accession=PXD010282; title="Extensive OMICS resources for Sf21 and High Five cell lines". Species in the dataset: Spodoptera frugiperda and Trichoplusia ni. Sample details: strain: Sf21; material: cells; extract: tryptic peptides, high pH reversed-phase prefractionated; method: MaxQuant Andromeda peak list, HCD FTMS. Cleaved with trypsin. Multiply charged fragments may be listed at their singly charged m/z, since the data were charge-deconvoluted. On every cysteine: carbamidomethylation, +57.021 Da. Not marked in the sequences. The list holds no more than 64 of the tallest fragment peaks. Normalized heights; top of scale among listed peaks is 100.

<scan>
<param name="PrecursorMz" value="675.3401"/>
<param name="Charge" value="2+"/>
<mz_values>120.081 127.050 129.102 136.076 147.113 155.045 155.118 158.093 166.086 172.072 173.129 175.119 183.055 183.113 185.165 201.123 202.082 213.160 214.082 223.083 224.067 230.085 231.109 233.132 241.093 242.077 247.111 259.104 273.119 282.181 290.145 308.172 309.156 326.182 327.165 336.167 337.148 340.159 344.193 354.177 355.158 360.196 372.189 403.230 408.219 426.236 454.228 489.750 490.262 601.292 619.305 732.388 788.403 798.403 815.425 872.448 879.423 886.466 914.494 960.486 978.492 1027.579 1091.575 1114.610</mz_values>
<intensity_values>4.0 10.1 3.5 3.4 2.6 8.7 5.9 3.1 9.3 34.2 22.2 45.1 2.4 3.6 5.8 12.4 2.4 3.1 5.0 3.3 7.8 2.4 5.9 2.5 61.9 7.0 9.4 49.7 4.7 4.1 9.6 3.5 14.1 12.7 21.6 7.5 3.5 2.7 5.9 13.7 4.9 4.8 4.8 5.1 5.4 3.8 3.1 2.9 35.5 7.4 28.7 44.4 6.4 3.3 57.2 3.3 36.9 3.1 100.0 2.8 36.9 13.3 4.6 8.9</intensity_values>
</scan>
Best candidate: GNSIVM(+15.99)LESLDR (0.99)
Modified residues: oxidation on M6 | Theoretical neutral mass: 1348.6657 Da | Precursor error: -0.0 ppm | Explained intensity: 82% | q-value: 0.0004 | From protein: Small nuclear ribonucleoprotein G (LOC118280594, A0A2H1X0T2) | Taxon: Spodoptera frugiperda | Precursor neutral mass: 1348.666 Da | Residues whose order the peaks leave open: G1-N2
Interpreted peaks: 914.494 = y8-CH4SO; 241.093 = b3-H2O; 815.425 = y7-CH4SO; 259.104 = b3; 175.119 = y1; 732.388 = y6; 879.423 = y7; 978.492 = y8; 490.262 = y4; 172.072 = b2; 619.305 = y5; 173.129 = int SI-CO; 354.177 = b4-H2O; 1027.579 = y9-CH4SO; 201.123 = int SI; 290.145 = y2; 247.111 = int VM(+15.99); 1114.610 = y10-CH4SO; 155.045 = b2-NH3; 601.292 = y5-H2O; 242.077 = b3-NH3; 231.109 = a3; 344.193 = a4; 185.165 = int IV-CO; 403.230 = y3; 355.158 = b4-NH3; 360.196 = int IVM(+15.99); 372.189 = b4; 273.119 = y2-NH3; 1091.575 = y9; 183.113 = int SI-H2O; 158.093 = y1-NH3; 454.228 = b5-NH3; 213.160 = int IV; 489.750 = y8^2+; 960.486 = y8-H2O; 202.082 = int NS